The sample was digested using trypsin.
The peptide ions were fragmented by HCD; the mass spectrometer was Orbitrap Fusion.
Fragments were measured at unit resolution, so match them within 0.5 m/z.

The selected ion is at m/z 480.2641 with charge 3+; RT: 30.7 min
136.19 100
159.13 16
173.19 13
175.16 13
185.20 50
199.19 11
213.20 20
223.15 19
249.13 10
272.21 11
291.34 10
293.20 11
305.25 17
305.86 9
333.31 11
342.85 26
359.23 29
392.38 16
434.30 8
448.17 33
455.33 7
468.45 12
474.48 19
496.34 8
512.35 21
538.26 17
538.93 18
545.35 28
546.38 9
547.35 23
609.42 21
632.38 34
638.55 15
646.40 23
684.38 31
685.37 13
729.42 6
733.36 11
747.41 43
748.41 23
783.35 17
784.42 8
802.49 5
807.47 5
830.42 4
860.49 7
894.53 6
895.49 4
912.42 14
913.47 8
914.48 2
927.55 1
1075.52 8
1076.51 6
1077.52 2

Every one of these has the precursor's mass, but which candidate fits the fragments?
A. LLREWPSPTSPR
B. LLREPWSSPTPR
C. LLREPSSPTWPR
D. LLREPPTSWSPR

D; LLREPPTSWSPR. Matched b and y ion counts: 7 for A, 9 for B, 11 for C and 15 for D.

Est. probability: 99%
Identified fragments:
175.16	y(1)
272.21	y(2)
359.23	y(3)
545.35	y(4)
632.38	y(5)
733.36	y(6)
830.42	y(7)
927.55	y(8)
512.35	b(4)
609.42	b(5)
305.25	b(5)^2
807.47	b(7)
894.53	b(8)
448.17	b(8)^2
455.33	y(8)-18^2
199.19	a(2)
474.48	precursor-18^3
159.13	imm. W
546.38	y(4) M+1
895.49	b(8) M+1